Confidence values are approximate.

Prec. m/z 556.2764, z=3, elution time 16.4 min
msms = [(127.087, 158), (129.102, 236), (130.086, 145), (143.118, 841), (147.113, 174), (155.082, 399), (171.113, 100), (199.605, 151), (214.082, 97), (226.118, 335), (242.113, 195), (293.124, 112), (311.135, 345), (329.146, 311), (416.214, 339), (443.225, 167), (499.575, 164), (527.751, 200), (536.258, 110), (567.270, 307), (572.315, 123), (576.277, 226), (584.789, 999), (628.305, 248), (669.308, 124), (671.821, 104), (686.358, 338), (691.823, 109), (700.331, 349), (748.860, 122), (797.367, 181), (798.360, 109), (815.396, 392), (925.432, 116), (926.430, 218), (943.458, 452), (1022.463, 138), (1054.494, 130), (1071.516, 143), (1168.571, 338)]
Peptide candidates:
* GLPGSSPQQENRPGDK (confidence 0.99)
Explained intensity: 83% | Cleavages seen: 12 of 15 | Observed mass: 1665.807 Da
Fragment ions: 127.09 internal PG-CO; 129.10 y1-H2O; 130.09 y1-NH3; 143.12 a2; 147.11 y1; 155.08 internal PG; 171.11 b2; 199.61 y4-H2O++; 226.12 internal PQ; 242.11 internal PGS; 329.15 internal PGSS; 416.21 y4; 499.58 y14+++; 527.75 y9-NH3++; 536.26 y9++; 572.32 y5; 576.28 y10-NH3++; 584.79 y10++; 628.31 y11++; 671.82 y12++; 686.36 y6; 691.82 y13-NH3++; 700.33 y13++; 748.86 y14++; 815.40 y7; 926.43 y8-NH3; 943.46 y8; 1054.49 y9-NH3; 1071.52 y9; 1168.57 y10

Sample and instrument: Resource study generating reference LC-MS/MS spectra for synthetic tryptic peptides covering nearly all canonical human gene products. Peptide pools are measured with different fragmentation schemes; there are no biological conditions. Experimental condition: run type: standard. These are HCD spectra. Source: synthetic peptides.